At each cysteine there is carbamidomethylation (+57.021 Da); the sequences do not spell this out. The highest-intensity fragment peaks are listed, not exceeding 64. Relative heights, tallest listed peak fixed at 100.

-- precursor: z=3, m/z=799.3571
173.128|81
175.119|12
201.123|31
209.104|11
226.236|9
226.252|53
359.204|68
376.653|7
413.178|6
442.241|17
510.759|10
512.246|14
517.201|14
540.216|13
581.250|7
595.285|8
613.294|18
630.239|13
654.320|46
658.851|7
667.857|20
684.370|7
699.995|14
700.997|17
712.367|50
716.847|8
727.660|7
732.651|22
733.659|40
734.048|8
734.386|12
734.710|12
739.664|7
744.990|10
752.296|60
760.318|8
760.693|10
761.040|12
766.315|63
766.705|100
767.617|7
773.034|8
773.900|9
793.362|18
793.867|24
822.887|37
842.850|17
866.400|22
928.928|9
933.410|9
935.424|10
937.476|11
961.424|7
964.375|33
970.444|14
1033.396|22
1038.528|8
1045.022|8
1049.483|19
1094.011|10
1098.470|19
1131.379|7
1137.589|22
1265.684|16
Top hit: TVTSSHVPQTVKS(+79.97)PDPDT(+79.97)PSR [very strong]
PTMs: phosphorylation on S13 and phosphorylation on T18 | Calculated mass: 2395.0458 Da | Precursor mass error: +1.5 ppm | Matched intensity: 71% | Bonds covered: 12 of 20 | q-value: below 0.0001 | Residues whose order the peaks leave open: T1-V2, T3-H6, P8-Q9, P14-D15, P16-D17, P19-S20
Peak assignments: 766.705: p-H3PO4^3, 173.128: a2, 359.204: y3, 752.296: y6, 712.367: b7, 654.320: y6-H3PO4, 822.887: b15^2, 964.375: y8, 201.123: b2, 793.867: y14-H3PO4^2, 732.651: y19^3, 1137.589: b11, 866.400: y8-H3PO4, 1033.396: y9-H3PO4, 667.857: b13-H3PO4^2, 1049.483: y19-H3PO4^2, 1098.470: y19^2, 793.362: p-H2O^3, 613.294: b6, 842.850: y14^2, 442.241: y4-H3PO4, 1265.684: b12, 970.444: b18-H3PO4^2, 517.201: y9-H3PO4^2, 540.216: y4, 630.239: y10^2, 175.119: y1, 937.476: b9, 510.759: b10-H2O^2, 773.900: b15-H3PO4^2, 928.928: b17^2, 1038.528: b10, 595.285: b6-H2O, 716.847: b13^2, 581.250: y10-H3PO4^2, 1131.379: y9, 684.370: a7, 376.653: y6^2, 413.178: int. TSSH

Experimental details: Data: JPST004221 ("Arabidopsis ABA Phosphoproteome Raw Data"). The material is from Arabidopsis thaliana. Sample conditions: strain: Col-0; genotype: wild type; material: root; treatment: abscisic acid (ABA); dose: 50 µM; time: 0 min; extract: phosphopeptide enrichment (HAMMOC). Protein digestion was performed with trypsin. Run on Q Exactive, fragmented with HCD.